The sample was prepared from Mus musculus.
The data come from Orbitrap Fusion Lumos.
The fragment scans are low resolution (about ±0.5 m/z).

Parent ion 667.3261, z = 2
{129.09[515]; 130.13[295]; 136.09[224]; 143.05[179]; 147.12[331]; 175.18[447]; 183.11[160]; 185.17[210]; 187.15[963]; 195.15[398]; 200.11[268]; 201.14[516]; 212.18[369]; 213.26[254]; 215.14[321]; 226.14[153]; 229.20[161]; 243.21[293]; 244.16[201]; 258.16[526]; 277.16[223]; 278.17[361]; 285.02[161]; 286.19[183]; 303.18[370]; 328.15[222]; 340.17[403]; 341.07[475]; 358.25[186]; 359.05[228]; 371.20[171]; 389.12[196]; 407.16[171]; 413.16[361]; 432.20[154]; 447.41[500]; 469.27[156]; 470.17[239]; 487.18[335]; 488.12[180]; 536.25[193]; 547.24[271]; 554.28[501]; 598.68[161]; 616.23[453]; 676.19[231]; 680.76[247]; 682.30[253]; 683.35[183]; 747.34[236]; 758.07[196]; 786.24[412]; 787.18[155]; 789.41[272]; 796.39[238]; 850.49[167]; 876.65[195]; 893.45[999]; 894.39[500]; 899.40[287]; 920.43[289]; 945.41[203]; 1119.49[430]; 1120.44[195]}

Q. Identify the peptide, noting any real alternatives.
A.
- [Ammonia-loss]-QTDIPNKFEMK	high

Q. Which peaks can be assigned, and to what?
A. 893.45 y7 | 129.09 y1-H2O | 554.28 y4 | 447.41 y7^2+ | 894.39 y7 iso1 | 195.15 b2-H2O | 278.17 y2 | 147.12 y1 | 682.30 y5 | 796.39 y6 | 328.15 b3 | 185.17 a2 | 389.12 y3-H2O | 536.25 y4-H2O | 407.16 y3

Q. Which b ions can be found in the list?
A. b3.